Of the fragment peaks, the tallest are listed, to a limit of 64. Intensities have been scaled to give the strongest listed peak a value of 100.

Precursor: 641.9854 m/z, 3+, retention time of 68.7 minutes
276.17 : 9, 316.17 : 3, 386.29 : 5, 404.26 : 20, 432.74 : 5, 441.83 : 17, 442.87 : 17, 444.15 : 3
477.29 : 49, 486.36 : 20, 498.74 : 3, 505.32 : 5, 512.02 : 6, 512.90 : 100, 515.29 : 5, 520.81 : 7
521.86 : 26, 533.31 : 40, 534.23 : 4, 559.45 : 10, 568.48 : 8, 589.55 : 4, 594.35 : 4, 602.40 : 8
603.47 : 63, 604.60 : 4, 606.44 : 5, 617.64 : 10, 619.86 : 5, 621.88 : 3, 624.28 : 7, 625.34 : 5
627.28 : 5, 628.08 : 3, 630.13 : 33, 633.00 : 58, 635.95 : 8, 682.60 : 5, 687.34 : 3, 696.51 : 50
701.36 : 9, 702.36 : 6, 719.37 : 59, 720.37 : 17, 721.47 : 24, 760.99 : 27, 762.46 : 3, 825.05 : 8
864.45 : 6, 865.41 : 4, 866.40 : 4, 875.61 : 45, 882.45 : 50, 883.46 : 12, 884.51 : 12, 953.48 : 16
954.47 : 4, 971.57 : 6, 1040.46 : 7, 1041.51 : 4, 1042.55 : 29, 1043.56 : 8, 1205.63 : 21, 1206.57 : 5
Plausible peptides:
#1 [+304.2071]-TVSEYSAYWEQTR	99%
Formula: C80[13C]7H127N19[15N]2O28 | Monoisotopic mass: 1922.9335 Da | Precursor mass error: +0.5 ppm | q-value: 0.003 | Precursor neutral mass: 1922.934 Da
Marked peaks: 276.17 y2 | 386.29 y3-H2O | 404.26 y3 | 432.74 y6-H2O^2 | 441.83 y6^2 | 477.29 y7^2 or a2 | 486.36 b6^2 | 505.32 b2 | 512.90 b7-H2O^2 | 515.29 y4-H2O | 520.81 y8^2 | 521.86 b7^2 | 533.31 y4 | 534.23 y4 13C | 602.40 y9^2 | 603.47 b8^2 | 635.95 precursor-H2O^3 | 687.34 b9-H2O^2 | 696.51 b9^2 | 701.36 y5-H2O or y11-H2O^2 | 719.37 y5 | 720.37 y5 13C | 721.47 b4 | 760.99 b10^2 | 825.05 b11^2 | 864.45 y6-H2O | 875.61 b12^2 | 882.45 y6 | 883.46 y6 13C | 884.51 b5 | 953.48 y7 | 954.47 y7 13C | 971.57 b6 | 1040.46 y8 | 1041.51 y8 13C | 1042.55 b7 | 1043.56 b7 13C | 1205.63 b8 | 1206.57 b8 13C

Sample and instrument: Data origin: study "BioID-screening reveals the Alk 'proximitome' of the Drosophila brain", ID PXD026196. The sample derives from Drosophila melanogaster. Streptavidin pull-down of biotinylated proteins from larval brains, on-bead LysC/trypsin digestion, TMTpro labelling, high-pH reversed-phase fractionation; nanoLC C18 on Orbitrap Fusion Lumos, data-dependent SPS-MS3 reporter quantitation. Digestion enzyme: trypsin. Instrument: Orbitrap Fusion Lumos, CID. Fragment m/z values are accurate only to about 0.5.